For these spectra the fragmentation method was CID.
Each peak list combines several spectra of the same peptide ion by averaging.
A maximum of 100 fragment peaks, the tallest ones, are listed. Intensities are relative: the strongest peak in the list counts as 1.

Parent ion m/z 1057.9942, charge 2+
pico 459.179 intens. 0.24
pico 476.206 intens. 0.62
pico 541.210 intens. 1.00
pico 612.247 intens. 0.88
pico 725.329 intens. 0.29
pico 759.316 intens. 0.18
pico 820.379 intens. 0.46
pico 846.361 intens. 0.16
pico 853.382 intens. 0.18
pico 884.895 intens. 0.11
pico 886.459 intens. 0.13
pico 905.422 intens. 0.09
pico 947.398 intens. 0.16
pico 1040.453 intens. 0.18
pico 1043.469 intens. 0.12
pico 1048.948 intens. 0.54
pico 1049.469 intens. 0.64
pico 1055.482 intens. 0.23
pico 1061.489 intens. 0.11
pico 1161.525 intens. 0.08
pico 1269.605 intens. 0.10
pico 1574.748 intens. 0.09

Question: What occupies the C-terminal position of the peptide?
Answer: Histidine, symbol H.

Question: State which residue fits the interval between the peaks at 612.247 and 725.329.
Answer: The gap comes to 113.082. The residue that fits is leucine or isoleucine (L/I), residue mass 113.084.

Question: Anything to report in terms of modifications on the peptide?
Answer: Yes, as follows: carbamidomethylation on C17.

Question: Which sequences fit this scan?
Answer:
1. FQAEPADSTITTQIAPC(+57.02)AGH	99%

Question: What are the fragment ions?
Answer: y5 = 541.210, y6 = 612.247, prec-NH3 2+ = 1049.469, b4 = 476.206, y16 2+ = 820.379, y7 = 725.329, b4-NH3 = 459.179, y10 = 1055.482, y8 = 853.382, b7 = 759.316, b9 = 947.398, y17 2+ = 884.895, y12 = 1269.605, b15 = 1574.748, b11 = 1161.525

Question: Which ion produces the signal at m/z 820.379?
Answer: The signal at m/z 820.379 is annotated y16 2+: the last 16 residues (PADSTITTQIAPCAGH), charge 2+.

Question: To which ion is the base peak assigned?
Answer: The peak at m/z 541.210 is y5: the last 5 residues (PCAGH), charge 1+.